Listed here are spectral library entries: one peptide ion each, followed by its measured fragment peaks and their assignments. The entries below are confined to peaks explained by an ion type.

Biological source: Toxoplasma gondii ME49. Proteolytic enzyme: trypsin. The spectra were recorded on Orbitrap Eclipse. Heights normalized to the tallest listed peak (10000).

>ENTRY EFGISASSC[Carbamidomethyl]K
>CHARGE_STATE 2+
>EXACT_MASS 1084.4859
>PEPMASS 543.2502
84.044 (411) <imm. E-H2O>
84.080 (536) <imm. K-NH3>
86.096 (2947) <imm. L/I>
102.054 (362) <a1>
120.080 (949) <imm. F>
129.102 (714) <y1-H2O>
130.086 (212) <y1-NH3>
143.117 (1737) <GI-CO internal>
147.112 (491) <y1>
159.076 (231) <SA internal>
171.113 (271) <GI internal>
201.123 (396) <IS internal>
240.135 (236) <GIS-H2O internal>
249.123 (3311) <a2>
258.145 (275) <GIS internal>
259.108 (1869) <b2-H2O>
277.118 (518) <b2>
307.144 (1197) <y2>
316.127 (399) <b3-H2O>
334.140 (829) <b3>
394.176 (1403) <y3>
429.213 (231) <b4-H2O>
481.208 (1990) <y4>
516.247 (469) <b5-H2O>
552.246 (2180) <y5>
621.268 (552) <y6-H2O>
639.277 (10000) <y6>
752.361 (800) <y7>
809.383 (4668) <y8>
956.444 (203) <y9>
Assignment confidence: 99%

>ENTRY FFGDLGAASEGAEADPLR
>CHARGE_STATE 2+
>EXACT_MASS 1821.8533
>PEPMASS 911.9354
120.080 (4949) <imm. F>
175.119 (3779) <y1>
242.150 (1761) <LGA internal>
267.149 (4492) <a2>
295.143 (1973) <b2>
320.126 (2935) <FGD internal>
385.256 (8350) <y3>
828.416 (3132) <y8>
957.461 (1775) <y9>
1044.504 (5796) <y10>
1115.535 (6943) <y11>
1186.575 (3521) <y12>
1243.598 (10000) <y13>
1356.687 (2849) <y14>
1528.729 (2705) <y16>
Assignment confidence: 99%